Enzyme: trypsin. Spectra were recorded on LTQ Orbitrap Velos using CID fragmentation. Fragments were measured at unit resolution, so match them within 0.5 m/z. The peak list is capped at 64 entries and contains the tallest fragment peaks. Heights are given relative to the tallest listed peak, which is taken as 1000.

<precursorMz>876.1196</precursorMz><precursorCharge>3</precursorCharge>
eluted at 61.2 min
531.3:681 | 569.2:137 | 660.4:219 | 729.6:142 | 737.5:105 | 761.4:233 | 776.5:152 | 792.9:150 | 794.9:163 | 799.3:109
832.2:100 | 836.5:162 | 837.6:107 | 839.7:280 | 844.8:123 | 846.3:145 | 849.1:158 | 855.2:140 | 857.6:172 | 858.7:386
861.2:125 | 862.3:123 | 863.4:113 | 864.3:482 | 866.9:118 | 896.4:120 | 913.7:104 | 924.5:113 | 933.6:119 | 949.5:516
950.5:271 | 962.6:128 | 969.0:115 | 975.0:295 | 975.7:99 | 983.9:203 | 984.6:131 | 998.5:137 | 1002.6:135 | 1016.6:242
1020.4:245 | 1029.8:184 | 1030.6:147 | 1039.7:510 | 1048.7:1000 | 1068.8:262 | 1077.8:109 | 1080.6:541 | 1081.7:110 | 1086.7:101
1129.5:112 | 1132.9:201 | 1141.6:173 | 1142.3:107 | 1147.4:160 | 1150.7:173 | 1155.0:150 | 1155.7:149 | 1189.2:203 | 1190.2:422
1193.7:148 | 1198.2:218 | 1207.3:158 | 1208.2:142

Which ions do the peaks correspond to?
y5 at 531.3, b5 at 569.2, y6 at 660.4, y7 at 761.4, b8 at 836.5, b8 isotope at 837.6, b17++ or y17++ at 839.7, b19++ at 933.6, y9 at 949.5, y9 isotope at 950.5, y10 at 1020.4, y21++ at 1029.8, b21-H2O++ at 1039.7, b21++ at 1048.7, b10 at 1080.6, b10 isotope at 1081.7, y22++ at 1086.7, y23++ at 1150.7, b24++ at 1190.2, y24++ at 1207.3

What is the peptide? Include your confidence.
NVIQNPAVLMPTLGSAASTTEPGETK (confidence 99%)

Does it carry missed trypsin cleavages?
Zero.

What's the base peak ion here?
m/z 1048.7 corresponds to b21++, i.e. the first 21 residues (NVIQNPAVLMPTLGSAASTTE), charge 2+.

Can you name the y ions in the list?
y5, y6, y7, y9, y10, y21, y22, y23 and y24.

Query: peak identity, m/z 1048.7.
m/z 1048.7 corresponds to b21++, i.e. the first 21 residues (NVIQNPAVLMPTLGSAASTTE), charge 2+.